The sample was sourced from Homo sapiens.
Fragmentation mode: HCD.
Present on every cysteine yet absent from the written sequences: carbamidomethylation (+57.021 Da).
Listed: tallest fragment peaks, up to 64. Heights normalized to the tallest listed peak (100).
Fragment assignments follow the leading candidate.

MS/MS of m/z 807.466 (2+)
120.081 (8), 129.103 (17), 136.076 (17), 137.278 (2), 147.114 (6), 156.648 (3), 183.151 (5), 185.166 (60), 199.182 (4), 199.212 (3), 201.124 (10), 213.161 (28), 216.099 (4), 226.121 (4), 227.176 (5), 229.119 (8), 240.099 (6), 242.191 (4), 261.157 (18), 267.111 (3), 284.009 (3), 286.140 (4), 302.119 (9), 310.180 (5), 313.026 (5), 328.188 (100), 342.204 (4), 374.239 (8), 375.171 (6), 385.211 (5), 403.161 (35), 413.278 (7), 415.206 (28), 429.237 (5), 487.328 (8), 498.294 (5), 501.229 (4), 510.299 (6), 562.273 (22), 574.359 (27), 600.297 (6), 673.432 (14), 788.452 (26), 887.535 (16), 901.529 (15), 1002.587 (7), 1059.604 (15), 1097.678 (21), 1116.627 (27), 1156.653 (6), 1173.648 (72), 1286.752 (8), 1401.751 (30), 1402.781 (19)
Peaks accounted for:
m/z 147.114: y1 +K
m/z 261.157: y2 +N
m/z 374.239: y3 +L
m/z 487.328: y4 +L
m/z 574.359: y5 +S
m/z 673.432: y6 +V
m/z 788.452: y7 +D
m/z 901.529: y8 +L
m/z 1002.587: y9 +T
m/z 1059.604: y10 +G
m/z 1116.627: y11 +G
m/z 1173.648: y12 +G
m/z 1286.752: y13 +L
m/z 1401.751: y14 +D
m/z 213.161: b2 +VI
m/z 328.188: b3 +D
m/z 498.294: b5 +LG
m/z 129.103: y1-H2O
m/z 310.180: b3-H2O
m/z 185.166: a2
m/z 199.182: int LL-CO
m/z 201.124: int SL
m/z 216.099: int GGT
m/z 227.176: int LL
m/z 229.119: int ID
m/z 286.140: int DLG
m/z 342.204: int IDL
m/z 413.278: int VSLL
m/z 429.237: int TLDV
Proposed sequence: VIDLGGGTLDVSLLNK
Estimated confidence: 0.99
Monoisotopic mass: 1612.9036 Da; Share of listed intensity explained: 69%